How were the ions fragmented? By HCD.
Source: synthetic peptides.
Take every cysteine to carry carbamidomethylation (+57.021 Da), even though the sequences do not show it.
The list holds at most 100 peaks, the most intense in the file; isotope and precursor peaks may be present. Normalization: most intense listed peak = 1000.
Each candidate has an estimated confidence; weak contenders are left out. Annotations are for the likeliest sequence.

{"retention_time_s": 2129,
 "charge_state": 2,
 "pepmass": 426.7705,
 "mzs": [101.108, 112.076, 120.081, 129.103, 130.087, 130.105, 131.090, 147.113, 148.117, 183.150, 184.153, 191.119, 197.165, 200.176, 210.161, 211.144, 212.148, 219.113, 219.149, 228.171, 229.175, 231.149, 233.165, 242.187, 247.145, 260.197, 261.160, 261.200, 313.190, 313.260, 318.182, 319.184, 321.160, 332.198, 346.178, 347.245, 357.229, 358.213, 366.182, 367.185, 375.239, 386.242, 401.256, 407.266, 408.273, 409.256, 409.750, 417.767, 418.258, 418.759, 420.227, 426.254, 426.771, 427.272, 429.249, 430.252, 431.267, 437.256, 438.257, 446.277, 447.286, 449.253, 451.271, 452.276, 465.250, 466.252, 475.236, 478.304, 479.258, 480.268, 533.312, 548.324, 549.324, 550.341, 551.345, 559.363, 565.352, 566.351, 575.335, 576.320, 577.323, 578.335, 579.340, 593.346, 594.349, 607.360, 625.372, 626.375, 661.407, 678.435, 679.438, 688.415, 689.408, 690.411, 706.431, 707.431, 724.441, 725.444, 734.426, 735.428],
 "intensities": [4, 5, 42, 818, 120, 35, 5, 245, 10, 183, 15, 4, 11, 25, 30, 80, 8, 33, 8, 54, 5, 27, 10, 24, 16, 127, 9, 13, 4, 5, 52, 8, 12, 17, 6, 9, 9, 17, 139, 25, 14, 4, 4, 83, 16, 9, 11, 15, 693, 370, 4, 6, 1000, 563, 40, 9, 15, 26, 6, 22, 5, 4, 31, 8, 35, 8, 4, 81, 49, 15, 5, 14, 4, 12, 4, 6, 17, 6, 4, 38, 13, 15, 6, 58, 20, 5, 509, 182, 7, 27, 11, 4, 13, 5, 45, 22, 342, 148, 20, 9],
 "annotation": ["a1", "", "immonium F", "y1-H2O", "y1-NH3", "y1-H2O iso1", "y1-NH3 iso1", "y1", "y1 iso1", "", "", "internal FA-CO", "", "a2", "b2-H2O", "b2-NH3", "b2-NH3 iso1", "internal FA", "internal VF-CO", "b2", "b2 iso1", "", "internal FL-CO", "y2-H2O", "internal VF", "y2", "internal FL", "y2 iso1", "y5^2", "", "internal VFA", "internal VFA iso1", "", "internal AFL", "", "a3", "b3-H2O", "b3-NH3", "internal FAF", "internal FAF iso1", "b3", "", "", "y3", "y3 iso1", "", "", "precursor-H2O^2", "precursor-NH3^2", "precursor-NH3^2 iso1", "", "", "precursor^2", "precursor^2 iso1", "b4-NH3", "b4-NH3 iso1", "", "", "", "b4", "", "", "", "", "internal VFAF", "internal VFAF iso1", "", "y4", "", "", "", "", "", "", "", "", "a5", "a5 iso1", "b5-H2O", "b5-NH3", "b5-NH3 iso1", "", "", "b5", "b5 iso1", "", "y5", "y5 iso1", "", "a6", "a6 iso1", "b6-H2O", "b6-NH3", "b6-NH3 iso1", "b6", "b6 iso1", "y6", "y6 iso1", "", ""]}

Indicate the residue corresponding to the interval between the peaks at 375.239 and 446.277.
The match is alanine (A): gap 71.038, residue mass 71.037.

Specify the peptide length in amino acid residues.
Length: 7 residues.

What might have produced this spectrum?
KVFAFLK (99%)

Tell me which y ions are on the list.
y1, y2, y3, y4, y5 and y6.

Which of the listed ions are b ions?
b2, b3, b4, b5 and b6.

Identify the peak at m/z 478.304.
It is y4 at m/z 478.304: the last 4 residues (AFLK), charge 1+.

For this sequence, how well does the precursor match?
m/z calculated: 426.7707. Resulting error: -0.5 ppm.